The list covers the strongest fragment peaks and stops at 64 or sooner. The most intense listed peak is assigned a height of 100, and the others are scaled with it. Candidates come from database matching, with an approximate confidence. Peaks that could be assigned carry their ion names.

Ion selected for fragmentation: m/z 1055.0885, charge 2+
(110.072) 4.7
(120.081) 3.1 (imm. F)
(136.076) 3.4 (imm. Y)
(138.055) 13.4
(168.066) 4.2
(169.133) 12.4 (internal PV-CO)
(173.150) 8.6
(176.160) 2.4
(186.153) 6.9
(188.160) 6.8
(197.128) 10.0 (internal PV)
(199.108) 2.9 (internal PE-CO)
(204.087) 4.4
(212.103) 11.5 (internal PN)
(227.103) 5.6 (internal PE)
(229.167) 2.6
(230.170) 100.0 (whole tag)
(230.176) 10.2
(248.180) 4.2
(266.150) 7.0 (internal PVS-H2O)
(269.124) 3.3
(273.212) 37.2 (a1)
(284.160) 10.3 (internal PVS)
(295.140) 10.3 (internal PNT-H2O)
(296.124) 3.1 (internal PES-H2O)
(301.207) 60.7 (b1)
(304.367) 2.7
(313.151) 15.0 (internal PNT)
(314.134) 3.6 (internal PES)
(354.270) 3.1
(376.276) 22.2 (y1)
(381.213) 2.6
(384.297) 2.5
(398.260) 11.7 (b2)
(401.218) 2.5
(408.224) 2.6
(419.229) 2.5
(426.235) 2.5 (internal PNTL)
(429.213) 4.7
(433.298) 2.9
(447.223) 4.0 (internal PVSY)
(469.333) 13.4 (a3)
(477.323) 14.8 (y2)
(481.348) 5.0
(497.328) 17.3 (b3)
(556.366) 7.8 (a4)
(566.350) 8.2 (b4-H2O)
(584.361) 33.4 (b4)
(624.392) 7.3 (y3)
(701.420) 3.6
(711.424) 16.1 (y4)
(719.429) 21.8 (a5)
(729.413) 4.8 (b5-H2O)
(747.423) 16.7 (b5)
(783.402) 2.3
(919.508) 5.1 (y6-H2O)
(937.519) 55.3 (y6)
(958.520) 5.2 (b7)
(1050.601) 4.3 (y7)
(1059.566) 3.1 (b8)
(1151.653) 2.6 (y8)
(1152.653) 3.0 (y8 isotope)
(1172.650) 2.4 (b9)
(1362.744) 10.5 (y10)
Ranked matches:
- [TMT6plex]-APVSYPNTLPESFTK[TMT6plex] (almost certain)
PTMs: a TMT 6/10/11-plex tag on the N-terminus and a TMT 6/10/11-plex tag on K15; Molecular formula: C92[13C]8H155N19[15N]2O28; Calculated mass: 2108.1560 Da; Error: +3.1 ppm; Bonds covered: 12 of 14; Species: Homo sapiens; Precursor neutral mass: 2108.162 Da; Residues the ladder does not order: P6-N7, P10-E11

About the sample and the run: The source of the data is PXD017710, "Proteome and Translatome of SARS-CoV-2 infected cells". The sample was obtained from Homo sapiens. Sample conditions: run type: fraction series; material: cells; fraction: 5. Digestion was done with trypsin. Instrument and fragmentation method: Q Exactive HF, HCD.